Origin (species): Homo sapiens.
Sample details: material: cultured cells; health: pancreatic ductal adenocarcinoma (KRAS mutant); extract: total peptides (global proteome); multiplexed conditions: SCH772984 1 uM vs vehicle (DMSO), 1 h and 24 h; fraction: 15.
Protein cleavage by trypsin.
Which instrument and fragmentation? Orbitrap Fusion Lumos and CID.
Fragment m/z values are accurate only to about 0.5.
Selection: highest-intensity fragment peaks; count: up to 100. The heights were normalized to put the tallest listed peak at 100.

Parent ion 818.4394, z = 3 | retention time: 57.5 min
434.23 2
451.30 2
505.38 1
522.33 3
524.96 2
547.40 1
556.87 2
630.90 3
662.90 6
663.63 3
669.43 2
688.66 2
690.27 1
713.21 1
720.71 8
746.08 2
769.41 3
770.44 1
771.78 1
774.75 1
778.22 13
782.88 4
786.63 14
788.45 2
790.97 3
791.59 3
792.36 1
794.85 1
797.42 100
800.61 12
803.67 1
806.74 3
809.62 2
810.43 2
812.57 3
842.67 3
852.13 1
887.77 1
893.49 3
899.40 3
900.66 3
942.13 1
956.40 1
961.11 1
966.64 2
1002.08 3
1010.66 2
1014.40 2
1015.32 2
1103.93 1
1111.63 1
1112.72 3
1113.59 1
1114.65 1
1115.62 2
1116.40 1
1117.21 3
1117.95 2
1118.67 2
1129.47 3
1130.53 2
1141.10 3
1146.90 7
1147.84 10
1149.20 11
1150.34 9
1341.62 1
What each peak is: 451.30 = y1 +K[TMTpro], 522.33 = y2 +A, 669.43 = y3 +F, 899.40 = y5 +ET, 1014.40 = y6 +D, 1129.47 = y7 +D, 1112.72 = b4, 720.71 = b7^2 +PDD, 778.22 = b8^2 +D, 842.67 = b9^2 +E, 812.57 = precursor-18^3, 1113.59 = b4 M+1, 1130.53 = y7 M+1
ID: [TMTpro]-EVM[Oxidation]K[TMTpro]PDDDETFAK[TMTpro] (almost certain, 99%)
PTMs: a TMTpro tag on the N-terminus, oxidation on M3, a TMTpro tag on K4 and a TMTpro tag on K13; Chemical formula: C89[13C]21H176N18[15N]6O35S; Monoisotopic mass: 2452.2977 Da; Error: -0.6 ppm; Matched intensity: 16%; Cleavages seen: 8 of 12; From protein: Supervillin (SVIL, O95425); Location: 1298-1310; Taxon: Homo sapiens